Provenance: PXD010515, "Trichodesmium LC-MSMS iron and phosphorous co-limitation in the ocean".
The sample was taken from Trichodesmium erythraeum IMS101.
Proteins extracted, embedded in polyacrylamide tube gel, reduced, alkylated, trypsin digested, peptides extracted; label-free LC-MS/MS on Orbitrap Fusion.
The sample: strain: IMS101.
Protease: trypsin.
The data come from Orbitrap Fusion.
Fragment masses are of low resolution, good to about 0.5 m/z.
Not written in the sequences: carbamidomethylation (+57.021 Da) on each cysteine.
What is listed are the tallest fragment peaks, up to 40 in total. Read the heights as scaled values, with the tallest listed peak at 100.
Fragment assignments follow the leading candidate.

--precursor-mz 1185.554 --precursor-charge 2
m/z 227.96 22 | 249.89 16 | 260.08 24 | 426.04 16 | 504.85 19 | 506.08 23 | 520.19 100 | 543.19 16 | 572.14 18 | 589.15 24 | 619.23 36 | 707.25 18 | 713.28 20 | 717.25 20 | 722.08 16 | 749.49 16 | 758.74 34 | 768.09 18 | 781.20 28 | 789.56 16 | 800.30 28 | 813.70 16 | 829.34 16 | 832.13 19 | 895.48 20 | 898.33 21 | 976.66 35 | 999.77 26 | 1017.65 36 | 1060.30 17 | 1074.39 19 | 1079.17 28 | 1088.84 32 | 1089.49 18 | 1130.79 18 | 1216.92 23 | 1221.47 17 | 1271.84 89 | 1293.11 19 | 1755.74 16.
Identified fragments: 260.08 is y2 | 520.19 is y4 | 506.08 is b4 | 717.25 is b6-17 | 832.13 is b7-17 | 619.23 is y5 or b5
Peptide candidates:
- M(ox)EQTLDDISMGEAQWVPYLK - 45%
- MEQTLDDISM(ox)GEAQWVPYLK - 15%
- anything else - 40%
The peaks do not settle the modification site.
Measured neutral mass: 2369.093 Da